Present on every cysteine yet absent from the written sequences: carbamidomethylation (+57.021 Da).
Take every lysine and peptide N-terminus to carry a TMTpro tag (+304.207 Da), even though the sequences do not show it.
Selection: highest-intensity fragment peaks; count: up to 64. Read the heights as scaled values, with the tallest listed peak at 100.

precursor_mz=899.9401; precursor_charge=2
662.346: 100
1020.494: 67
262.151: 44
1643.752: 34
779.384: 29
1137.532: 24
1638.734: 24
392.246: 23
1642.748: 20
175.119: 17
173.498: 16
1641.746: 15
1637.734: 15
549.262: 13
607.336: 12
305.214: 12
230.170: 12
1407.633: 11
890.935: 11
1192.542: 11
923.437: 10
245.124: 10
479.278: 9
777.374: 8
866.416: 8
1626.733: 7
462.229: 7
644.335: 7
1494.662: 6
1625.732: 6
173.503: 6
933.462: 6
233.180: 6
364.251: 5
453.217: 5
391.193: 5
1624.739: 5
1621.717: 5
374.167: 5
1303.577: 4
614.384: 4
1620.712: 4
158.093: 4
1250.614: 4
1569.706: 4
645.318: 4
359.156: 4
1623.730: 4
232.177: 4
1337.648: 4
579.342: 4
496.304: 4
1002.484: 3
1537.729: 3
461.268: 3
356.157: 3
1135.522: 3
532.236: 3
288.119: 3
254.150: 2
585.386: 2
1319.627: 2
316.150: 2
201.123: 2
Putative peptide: SSQGDSGVDLSAESR (0.99)
Molecular formula: C65[13C]7H120N20[15N]2O31
Precursor mass error: -0.5 ppm
Backbone bonds with an ion: 14 of 14
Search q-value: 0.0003
Protein match: Proline-rich coiled-coil 2B (Prrc2b, D3ZZ51)
Residues: 1678-1692
Taxon: Rattus norvegicus
Residues whose order the peaks leave open: none
Identified fragments: 175.119 = y1, 262.151 = y2, 391.193 = y3, 462.229 = y4, 549.262 = y5, 662.346 = y6, 777.374 = y7, 933.462 = y9, 1020.494 = y10, 1135.522 = y11, 1192.542 = y12, 1407.633 = y14, 392.246 = b1, 479.278 = b2, 607.336 = b3, 779.384 = b5, 866.416 = b6, 923.437 = b7, 1137.532 = b9, 1250.614 = b10, 1337.648 = b11, 1537.729 = b13, 158.093 = y1-NH3, 245.124 = y2-NH3, 374.167 = y3-NH3, 532.236 = y5-NH3, 644.335 = y6-H2O, 645.318 = y6-NH3, 1002.484 = y10-H2O, 1303.577 = y13-NH3, 461.268 = b2-H2O, 1319.627 = b11-H2O, 364.251 = a1, 579.342 = a3, 890.935 = precursor-H2O++, 201.123 = int LS, 288.119 = int SAE, 316.150 = int DLS, 359.156 = int DSGV, 305.214 = intact tag

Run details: The biological material was derived from Rattus norvegicus. Experimental condition: material: whole brain. The enzyme used for digestion was trypsin. Spectra were acquired by HCD fragmentation; the instrument was Orbitrap Fusion.